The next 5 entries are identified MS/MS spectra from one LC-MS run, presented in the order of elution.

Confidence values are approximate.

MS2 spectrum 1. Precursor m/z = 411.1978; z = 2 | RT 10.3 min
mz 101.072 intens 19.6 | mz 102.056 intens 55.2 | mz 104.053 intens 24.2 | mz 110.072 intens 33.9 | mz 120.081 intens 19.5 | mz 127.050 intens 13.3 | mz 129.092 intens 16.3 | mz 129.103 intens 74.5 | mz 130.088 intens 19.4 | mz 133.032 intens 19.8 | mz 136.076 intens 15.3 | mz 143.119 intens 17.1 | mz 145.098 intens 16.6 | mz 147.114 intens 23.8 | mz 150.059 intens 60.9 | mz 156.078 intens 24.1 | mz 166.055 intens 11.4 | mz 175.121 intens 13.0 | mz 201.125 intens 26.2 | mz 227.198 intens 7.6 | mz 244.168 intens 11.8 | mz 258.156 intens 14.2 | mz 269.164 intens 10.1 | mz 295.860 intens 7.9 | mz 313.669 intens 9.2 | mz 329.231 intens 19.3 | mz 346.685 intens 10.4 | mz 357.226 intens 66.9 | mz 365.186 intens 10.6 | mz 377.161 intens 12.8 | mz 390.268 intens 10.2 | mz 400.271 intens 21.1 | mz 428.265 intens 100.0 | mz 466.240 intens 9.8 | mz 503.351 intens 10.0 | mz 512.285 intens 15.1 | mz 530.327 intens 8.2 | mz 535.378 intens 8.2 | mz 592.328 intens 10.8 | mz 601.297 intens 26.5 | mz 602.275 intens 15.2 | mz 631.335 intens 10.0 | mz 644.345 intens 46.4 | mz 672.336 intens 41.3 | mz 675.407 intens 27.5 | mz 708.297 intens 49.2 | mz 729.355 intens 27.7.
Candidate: LSRAEDM
Estimated probability: 0.90
Mass error: +7.5 ppm
Measured neutral mass: 820.381 Da
Peak identities:
- 428.27: b4
- 357.23: b3
- 150.06: y1
- 102.06: imm(E)
- 708.30: y6
- 672.34: b6
- 201.13: b2
- 104.05: imm(M)
- 400.27: a4
- 329.23: a3

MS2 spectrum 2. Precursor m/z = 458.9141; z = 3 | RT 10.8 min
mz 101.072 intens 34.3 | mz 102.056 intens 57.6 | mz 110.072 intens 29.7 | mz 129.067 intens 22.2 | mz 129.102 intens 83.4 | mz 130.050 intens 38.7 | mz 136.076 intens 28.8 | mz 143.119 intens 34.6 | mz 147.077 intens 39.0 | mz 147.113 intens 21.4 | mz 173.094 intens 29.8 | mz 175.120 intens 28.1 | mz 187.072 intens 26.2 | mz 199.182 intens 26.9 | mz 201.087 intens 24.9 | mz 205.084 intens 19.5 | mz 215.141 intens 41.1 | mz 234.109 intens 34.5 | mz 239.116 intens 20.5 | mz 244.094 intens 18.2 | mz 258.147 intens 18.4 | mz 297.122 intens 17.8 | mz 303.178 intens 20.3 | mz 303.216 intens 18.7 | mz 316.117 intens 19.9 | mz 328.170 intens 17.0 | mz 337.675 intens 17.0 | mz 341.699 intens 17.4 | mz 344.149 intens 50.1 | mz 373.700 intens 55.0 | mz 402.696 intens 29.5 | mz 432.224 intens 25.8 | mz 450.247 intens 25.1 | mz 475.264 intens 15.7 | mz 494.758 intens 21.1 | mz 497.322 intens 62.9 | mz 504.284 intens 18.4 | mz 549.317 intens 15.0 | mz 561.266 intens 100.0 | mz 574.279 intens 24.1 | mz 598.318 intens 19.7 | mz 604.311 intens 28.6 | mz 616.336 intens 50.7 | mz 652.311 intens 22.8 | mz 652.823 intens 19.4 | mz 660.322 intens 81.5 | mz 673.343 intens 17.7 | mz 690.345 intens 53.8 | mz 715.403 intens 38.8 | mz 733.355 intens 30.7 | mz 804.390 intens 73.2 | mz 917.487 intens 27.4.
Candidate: AGEKALAEEGDRK at M+1
Estimated probability: 0.90
Measured neutral mass: 1373.720 Da (M+1 peak)
Peak identities:
- 129.10: y1-H2O
- 804.39: y7
- 102.06: imm(E)
- 101.07: a2
- 733.36: y6
- 402.70: y7(2+)
- 604.31: y5
- 917.49: y8
- 129.07: b2
- 147.11: y1
- 494.76: y9(2+)
- 303.22: y2
- 475.26: y4

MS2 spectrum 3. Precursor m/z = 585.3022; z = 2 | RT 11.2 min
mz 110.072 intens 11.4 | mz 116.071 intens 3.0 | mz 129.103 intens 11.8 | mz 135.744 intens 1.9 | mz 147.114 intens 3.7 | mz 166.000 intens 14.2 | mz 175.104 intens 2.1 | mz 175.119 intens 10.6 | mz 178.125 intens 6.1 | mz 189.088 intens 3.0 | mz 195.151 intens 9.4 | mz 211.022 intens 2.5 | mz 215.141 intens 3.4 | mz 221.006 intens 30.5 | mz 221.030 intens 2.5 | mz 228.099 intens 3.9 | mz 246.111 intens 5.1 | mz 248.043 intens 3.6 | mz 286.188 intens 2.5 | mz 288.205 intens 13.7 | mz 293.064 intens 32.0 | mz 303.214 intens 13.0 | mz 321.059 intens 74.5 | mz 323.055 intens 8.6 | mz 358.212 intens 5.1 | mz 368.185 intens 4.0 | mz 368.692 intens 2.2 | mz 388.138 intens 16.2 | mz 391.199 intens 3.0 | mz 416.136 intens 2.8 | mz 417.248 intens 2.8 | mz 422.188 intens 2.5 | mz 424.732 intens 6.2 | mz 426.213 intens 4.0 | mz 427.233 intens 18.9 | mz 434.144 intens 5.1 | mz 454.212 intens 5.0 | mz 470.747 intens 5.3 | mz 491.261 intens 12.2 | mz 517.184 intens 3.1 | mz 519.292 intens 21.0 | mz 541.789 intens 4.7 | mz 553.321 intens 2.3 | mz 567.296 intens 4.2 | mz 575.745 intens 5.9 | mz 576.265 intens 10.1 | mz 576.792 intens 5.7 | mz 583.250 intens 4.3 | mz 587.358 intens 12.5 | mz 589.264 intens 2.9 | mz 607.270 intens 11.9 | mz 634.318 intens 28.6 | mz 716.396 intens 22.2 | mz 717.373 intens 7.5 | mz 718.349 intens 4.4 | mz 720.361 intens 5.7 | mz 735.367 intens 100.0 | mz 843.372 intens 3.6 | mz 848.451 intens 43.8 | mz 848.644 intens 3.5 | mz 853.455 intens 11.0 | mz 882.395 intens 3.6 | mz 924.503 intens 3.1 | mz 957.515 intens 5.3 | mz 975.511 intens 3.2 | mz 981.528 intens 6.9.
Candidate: STGAHEAVELR
Estimated probability: 0.99
Mass error: +5.3 ppm
Measured neutral mass: 1168.590 Da
Peak identities:
- 716.40: y6
- 427.23: y7(2+)
- 288.21: y2
- 587.36: y5
- 491.26: y9(2+)
- 110.07: imm(H)
- 853.46: y7
- 175.12: y1
- 981.53: y9
- 576.79: prec-NH3(2+)
- 246.11: b3
- 454.21: b5
- 541.79: y10(2+)
- 583.25: b6
- 426.21: a5
- 228.10: b3-H2O
- 882.40: b9
- 924.50: y8
- 189.09: b2
- 417.25: y3

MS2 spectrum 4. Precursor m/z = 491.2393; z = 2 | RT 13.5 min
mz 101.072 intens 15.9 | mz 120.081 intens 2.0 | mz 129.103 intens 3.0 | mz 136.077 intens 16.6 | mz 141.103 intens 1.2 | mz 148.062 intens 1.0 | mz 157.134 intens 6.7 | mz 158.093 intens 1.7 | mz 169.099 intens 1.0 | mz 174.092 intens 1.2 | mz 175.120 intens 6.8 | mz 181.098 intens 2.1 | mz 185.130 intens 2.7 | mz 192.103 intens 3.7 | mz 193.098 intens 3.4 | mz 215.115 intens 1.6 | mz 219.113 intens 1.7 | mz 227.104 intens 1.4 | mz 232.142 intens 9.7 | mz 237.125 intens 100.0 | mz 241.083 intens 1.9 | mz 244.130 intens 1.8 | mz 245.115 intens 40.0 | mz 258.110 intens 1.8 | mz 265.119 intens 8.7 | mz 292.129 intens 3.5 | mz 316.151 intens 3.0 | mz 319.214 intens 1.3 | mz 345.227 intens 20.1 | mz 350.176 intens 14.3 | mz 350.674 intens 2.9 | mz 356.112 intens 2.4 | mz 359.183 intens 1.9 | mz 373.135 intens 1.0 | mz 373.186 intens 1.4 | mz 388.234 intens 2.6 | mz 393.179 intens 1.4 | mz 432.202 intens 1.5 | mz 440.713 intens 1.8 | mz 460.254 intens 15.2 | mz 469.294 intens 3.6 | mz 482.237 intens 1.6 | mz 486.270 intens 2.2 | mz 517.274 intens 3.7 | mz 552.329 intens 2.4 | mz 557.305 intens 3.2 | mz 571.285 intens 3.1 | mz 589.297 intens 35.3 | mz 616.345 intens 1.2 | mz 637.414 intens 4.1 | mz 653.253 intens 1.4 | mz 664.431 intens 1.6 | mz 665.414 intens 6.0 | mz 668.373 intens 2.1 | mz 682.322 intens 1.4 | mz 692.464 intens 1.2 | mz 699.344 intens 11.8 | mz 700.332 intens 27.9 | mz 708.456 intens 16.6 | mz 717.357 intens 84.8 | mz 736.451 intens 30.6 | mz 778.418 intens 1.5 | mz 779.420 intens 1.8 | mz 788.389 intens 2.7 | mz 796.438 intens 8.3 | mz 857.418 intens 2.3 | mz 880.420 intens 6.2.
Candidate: TYQEDLGR
Estimated probability: 0.99
Mass error: +7.9 ppm
Measured neutral mass: 980.464 Da
Peak identities:
- 237.13: a2
- 717.36: y6
- 589.30: y5
- 700.33: y6-NH3
- 345.23: y3
- 136.08: imm(Y)
- 101.07: imm(Q)
- 460.25: y4
- 350.18: y6-H2O(2+)
- 699.34: y6-H2O
- 232.14: y2
- 265.12: b2
- 175.12: y1
- 880.42: y7
- 292.13: internal-YQ
- 571.29: y5-H2O
- 359.18: y6(2+)
- 440.71: y7(2+)
- 258.11: internal-QE
- 158.09: y1-NH3
- 215.12: y2-NH3
- 482.24: prec-H2O(2+)
- 432.20: y7-NH3(2+)
- 393.18: b3
- 373.14: internal-QED

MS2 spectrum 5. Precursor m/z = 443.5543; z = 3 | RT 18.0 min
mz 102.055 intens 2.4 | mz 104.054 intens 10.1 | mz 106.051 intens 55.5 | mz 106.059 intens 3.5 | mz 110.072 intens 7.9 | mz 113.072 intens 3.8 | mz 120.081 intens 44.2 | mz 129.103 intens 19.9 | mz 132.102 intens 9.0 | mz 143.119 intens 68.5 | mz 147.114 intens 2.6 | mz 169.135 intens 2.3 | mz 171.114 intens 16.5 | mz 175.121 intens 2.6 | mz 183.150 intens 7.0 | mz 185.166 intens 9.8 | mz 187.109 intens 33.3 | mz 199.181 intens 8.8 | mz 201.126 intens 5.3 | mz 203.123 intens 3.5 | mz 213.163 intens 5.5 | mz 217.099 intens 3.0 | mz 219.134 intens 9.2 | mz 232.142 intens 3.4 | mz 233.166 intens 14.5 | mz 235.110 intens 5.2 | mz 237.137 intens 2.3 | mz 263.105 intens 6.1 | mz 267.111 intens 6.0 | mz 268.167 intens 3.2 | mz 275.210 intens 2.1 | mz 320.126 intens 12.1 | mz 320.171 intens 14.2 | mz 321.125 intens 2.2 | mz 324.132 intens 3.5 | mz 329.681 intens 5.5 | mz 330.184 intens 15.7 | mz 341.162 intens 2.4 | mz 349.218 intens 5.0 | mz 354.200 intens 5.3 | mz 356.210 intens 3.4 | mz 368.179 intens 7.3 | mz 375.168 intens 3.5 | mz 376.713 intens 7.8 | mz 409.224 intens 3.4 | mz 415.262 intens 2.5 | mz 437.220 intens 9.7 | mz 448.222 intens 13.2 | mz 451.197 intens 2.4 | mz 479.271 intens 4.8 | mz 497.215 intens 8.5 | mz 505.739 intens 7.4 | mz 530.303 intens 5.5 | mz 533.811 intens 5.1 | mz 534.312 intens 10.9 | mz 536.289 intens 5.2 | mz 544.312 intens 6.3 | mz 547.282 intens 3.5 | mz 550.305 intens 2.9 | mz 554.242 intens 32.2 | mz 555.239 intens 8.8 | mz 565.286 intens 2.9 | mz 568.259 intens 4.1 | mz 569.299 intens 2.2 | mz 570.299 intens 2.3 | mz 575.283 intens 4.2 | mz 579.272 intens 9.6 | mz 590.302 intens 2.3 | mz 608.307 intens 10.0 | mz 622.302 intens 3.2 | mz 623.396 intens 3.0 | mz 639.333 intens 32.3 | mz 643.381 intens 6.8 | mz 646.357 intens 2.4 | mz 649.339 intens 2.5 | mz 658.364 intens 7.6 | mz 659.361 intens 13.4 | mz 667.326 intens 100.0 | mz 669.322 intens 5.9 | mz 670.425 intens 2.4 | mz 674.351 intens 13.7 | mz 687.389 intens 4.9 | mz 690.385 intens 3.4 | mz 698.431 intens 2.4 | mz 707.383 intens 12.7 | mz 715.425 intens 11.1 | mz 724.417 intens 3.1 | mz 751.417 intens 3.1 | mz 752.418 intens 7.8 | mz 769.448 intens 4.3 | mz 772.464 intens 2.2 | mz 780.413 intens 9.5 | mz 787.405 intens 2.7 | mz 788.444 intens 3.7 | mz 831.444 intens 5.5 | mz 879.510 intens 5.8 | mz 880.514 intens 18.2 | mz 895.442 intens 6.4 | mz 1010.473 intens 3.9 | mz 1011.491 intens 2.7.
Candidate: AVFDGMVEGM[+15.9949]KK at M+1
Estimated probability: 0.95
Measured neutral mass: 1327.641 Da (M+1 peak)
Peak identities:
- 143.12: a2
- 120.08: imm(F)
- 129.10: y1-H2O
- 171.11: b2
- 448.22: y8(2+)
- 707.38: y6
- 320.13: internal-FDG
- 104.05: imm(M)
- 608.31: y5
- 437.22: prec-H2O(3+)
- 579.27: y10(2+)
- 505.74: y9(2+)
- 643.38: y6-CH4SO
- 895.44: y8
- 544.31: y5-CH4SO
- 831.44: y8-CH4SO
- 354.20: y6(2+)
- 479.27: y4
- 1010.47: y9
- 147.11: y1
- 102.06: imm(E)
- 590.30: y5-H2O
- 275.21: y2

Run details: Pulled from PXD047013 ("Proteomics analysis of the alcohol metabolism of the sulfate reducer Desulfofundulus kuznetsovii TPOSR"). Source organism: Desulfofundulus sp. TPOSR. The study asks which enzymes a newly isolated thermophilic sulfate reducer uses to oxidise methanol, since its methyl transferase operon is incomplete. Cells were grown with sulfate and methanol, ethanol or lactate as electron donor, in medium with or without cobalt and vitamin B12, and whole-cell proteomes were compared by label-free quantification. Sample conditions: strain: TPOSR (DSM 110707); genome: GCF_011393055.1; material: cells; treatment: methanol (20 mM) as electron donor; time: mid-exponential phase. The protein sample was treated with trypsin for digestion. Fragmentation was carried out by HCD, with Orbitrap Exploris 480 as the instrument.